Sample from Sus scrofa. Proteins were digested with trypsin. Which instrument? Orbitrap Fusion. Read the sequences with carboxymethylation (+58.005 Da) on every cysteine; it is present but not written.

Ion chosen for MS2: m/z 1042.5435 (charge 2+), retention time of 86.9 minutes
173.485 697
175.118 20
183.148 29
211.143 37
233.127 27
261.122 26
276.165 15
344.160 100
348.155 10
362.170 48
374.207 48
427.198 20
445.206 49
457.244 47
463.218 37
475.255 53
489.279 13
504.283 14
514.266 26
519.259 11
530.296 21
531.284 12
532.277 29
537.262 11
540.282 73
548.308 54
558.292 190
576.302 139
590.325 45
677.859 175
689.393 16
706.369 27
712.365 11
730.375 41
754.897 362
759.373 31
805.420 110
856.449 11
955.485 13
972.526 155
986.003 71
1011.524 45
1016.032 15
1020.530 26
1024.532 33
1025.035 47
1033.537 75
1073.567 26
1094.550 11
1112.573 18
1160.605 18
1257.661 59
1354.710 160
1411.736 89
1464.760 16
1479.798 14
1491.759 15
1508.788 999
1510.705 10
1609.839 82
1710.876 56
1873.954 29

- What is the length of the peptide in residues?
  Residues: 19.

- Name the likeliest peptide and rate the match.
  LPYTTPGPPSTPWVTNVTR
Estimated probability: 99%
Could also be: nothing close

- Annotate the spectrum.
  175.118 [y1]; 276.165 [y2]; 489.279 [y4]; 590.325 [y5]; 689.393 [y6]; 972.526 [y8]; 1073.567 [y9]; 1160.605 [y10]; 1257.661 [y11]; 1354.710 [y12]; 677.859 [y12^2+]; 1411.736 [y13]; 706.369 [y13^2+]; 1508.788 [y14]; 754.897 [y14^2+]; 1609.839 [y15]; 805.420 [y15^2+]; 1710.876 [y16]; 1873.954 [y17]; 986.003 [y18^2+]; 211.143 [b2]; 374.207 [b3]; 475.255 [b4]; 576.302 [b5]; 730.375 [b7]; 1011.524 [b10]; 1112.573 [b11]; 955.485 [y8-NH3]; 1491.759 [y14-NH3]; 457.244 [b4-H2O]; 558.292 [b5-H2O]; 712.365 [b7-H2O]; 1094.550 [b11-H2O]; 183.148 [a2]; 548.308 [a5]; 1033.537 [precursor-H2O^2+]; 233.127 [PY-CO internal]; 261.122 [PY internal]; 344.160 [PYT-H2O internal]; 362.170 [PYT internal]; 463.218 [PYTT internal]

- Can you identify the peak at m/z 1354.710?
  m/z 1354.710 is due to y12, that is, the last 12 residues (PPSTPWVTNVTR), charge 1+.

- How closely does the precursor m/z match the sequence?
  Theory gives m/z 1042.5442; the error is then -0.7 ppm.